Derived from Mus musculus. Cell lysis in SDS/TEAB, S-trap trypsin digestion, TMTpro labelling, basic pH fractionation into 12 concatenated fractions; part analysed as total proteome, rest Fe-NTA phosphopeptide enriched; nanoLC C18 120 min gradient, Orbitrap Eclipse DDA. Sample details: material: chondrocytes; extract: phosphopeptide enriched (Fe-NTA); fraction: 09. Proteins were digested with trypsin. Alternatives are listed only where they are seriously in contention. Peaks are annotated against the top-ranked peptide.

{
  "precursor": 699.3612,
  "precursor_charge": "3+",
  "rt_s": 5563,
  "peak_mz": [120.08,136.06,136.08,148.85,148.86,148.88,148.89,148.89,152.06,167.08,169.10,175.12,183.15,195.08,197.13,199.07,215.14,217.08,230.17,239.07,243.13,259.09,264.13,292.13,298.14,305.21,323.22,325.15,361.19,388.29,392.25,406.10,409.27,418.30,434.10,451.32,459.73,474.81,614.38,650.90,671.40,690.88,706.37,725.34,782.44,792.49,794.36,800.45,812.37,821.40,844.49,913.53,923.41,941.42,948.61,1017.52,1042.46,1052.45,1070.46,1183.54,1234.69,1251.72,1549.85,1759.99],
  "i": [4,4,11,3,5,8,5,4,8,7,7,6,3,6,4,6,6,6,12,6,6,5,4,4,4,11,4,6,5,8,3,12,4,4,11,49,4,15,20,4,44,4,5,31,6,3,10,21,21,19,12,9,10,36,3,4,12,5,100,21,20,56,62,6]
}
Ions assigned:
451.32 y1
614.38 y2
671.40 y3
800.45 y4
913.53 y5
392.25 b1
725.34 b3
812.37 b4
941.42 b5
1070.46 b6
1183.54 b7
782.44 y4-H2O
794.36 b4-H2O
923.41 b5-H2O
1052.45 b6-H2O
1042.46 a6
199.07 int(SE-H2O)
215.14 int(EI-CO)
217.08 int(SE)
243.13 int(EI)
259.09 int(EE)
136.08 immonium Y
305.21 whole tag
Plausible peptides:
1. [TMTpro]-SW[Dioxidation]DSEEILEGYK[TMTpro], probability 0.90
PTMs: a TMTpro tag on the N-terminus, dioxidation on W2 and a TMTpro tag on K12
Elemental formula: C81[13C]14H144N16[15N]4O32
Monoisotopic mass: 2095.0607 Da
Precursor mass error: +0.5 ppm
Matched intensity: 55%
Bonds covered: 10 of 11
Protein match: Asparagine--tRNA ligase, cytoplasmic (Nars1, Q8BP47)
Organism: Mus musculus
Stretches of unproven order: W2-D3